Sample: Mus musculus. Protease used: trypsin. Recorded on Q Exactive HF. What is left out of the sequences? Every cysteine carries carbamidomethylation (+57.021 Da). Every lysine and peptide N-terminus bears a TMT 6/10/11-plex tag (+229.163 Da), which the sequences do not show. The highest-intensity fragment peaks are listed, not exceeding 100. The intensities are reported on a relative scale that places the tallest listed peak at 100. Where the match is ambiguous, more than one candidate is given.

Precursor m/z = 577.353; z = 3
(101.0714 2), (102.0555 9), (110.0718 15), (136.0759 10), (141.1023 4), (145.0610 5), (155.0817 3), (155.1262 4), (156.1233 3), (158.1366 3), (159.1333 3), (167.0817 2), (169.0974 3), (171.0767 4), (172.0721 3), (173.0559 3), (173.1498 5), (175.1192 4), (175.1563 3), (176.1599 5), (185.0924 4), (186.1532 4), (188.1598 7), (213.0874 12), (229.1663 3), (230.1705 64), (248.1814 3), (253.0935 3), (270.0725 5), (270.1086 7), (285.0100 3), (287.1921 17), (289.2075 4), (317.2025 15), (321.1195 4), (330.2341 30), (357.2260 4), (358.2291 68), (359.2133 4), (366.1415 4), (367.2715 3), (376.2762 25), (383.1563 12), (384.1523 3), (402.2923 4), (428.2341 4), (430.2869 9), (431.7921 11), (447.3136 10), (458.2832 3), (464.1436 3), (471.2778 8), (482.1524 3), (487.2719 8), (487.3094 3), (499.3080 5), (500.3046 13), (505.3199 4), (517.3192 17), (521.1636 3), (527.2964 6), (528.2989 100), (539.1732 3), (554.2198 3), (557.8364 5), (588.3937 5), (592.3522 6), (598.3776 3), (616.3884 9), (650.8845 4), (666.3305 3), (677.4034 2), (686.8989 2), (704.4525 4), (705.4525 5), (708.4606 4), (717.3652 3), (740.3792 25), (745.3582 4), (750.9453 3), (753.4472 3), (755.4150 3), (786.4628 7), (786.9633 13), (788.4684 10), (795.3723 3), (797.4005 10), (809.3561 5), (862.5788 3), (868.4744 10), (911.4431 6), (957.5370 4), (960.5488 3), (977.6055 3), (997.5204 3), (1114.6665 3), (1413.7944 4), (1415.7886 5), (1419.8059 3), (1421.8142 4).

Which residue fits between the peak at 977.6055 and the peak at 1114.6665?
The residue matching the gap of 137.0610 is histidine (H), residue mass 137.0589.

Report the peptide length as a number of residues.
Peptide length = 9 residues.

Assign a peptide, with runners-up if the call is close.
  SISVHDEKK | 0.99

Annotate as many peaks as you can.
230.1705	whole tag
376.2762	y1+
517.3192	b3+
110.0718	immonium H
317.2025	b1+
431.7921	y3++
868.4744	b6+
616.3884	b4+
430.2869	b2+
102.0555	immonium E
557.8364	y5++
588.3937	a4+
499.3080	b3-H2O+
402.2923	a2+
289.2075	a1+
650.8845	y7++
598.3776	b4-H2O+
862.5788	y3+
753.4472	b5+
367.2715	y2++
977.6055	y4+
1114.6665	y5+
997.5204	b7+

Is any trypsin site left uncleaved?
The count is 1, after K8.

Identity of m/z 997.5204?
The signal at m/z 997.5204 corresponds to b7+, namely the first 7 residues (SISVHDE), charge 1+.

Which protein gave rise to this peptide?
Cardiomyopathy-associated protein 5 (Cmya5, Q70KF4), residues 2664 to 2672.